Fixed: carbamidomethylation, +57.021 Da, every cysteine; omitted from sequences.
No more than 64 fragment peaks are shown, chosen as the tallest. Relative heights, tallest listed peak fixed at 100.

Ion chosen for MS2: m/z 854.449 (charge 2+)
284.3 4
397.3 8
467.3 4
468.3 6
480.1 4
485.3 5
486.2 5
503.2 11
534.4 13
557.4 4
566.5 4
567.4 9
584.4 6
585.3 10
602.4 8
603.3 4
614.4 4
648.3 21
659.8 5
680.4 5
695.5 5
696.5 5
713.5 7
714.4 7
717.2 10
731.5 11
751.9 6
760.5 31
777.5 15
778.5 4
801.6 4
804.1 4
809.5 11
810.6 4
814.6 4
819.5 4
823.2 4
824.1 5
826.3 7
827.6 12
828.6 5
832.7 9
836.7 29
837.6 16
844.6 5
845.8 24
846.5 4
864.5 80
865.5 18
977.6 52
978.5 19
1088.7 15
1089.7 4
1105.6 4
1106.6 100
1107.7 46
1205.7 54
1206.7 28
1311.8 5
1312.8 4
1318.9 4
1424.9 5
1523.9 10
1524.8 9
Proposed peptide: TSSNLVEISENHLVR(+10), probability 0.99
Theoretical neutral mass: 1706.8827 Da; Matched intensity: 77%; Protein match: Gluconeogenesis factor (NWMN_0734, A0A0H3KBJ9); Residues: 287-301; Taxon: Staphylococcus aureus; Order not shown by the fragments: none
Fragment matches:
  284.3 y2
  397.3 y3
  485.3 b5-H2O
  486.2 b5-NH3
  503.2 b5
  534.4 y4
  584.4 b6-H2O
  585.3 b6-NH3
  602.4 b6
  648.3 y5
  714.4 b7-NH3
  717.2 y12(2+)
  731.5 b7
  760.5 y13(2+)
  777.5 y6
  778.5 y6+i
  804.1 y14(2+)
  827.6 b8-NH3
  828.6 b8-NH3+i
  844.6 b8
  845.8 precursor-H2O(2+)
  846.5 y7-H2O
  864.5 y7
  865.5 y7+i
  977.6 y8
  978.5 y8+i
  1106.6 y9
  1107.7 y9+i
  1205.7 y10
  1206.7 y10+i
  1311.8 b12
  1312.8 b12+i
  1318.9 y11
  1523.9 b14
  1524.8 b14+i

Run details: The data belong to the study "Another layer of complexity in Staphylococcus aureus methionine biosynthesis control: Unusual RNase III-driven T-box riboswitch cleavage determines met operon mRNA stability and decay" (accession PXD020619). The sample is from Staphylococcus aureus subsp. aureus str. Newman. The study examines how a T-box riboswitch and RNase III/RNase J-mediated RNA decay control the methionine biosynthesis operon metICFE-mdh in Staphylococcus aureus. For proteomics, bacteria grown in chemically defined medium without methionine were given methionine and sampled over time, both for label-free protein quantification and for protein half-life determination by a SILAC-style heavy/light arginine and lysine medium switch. The peptides result from digestion with trypsin. Tandem mass spectra were obtained by CID. Fragment tolerance: 0.5 m/z.